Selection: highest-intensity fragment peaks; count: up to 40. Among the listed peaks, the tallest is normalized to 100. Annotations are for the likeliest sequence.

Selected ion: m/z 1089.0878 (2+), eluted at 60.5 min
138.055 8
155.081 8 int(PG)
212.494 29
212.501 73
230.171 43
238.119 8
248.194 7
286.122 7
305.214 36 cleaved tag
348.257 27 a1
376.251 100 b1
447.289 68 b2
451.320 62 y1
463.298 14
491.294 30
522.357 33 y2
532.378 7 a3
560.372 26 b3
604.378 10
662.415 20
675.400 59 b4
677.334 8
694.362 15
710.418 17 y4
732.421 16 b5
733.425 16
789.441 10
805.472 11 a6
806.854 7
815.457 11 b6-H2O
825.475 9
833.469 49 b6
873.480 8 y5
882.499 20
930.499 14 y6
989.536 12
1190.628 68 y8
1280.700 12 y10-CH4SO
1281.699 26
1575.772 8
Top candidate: [+304.2071]-AALDGTPGM[+15.9949]IGYGMAK[+304.2071] (prob. 0.99)
Formula: C83[13C]14H159N19[15N]4O28S2 | Calculated mass: 2176.1517 Da | Intensity explained: 62% | Bonds covered: 12 of 15 | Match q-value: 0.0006 | Taxon: Rattus norvegicus | Neutral mass: 2176.161 Da

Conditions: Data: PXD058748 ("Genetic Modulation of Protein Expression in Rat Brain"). The sample was obtained from Rattus norvegicus. Experimental condition: material: whole brain. For digestion, trypsin was used. The mass spectrometer used was Orbitrap Fusion, with HCD as the fragmentation method.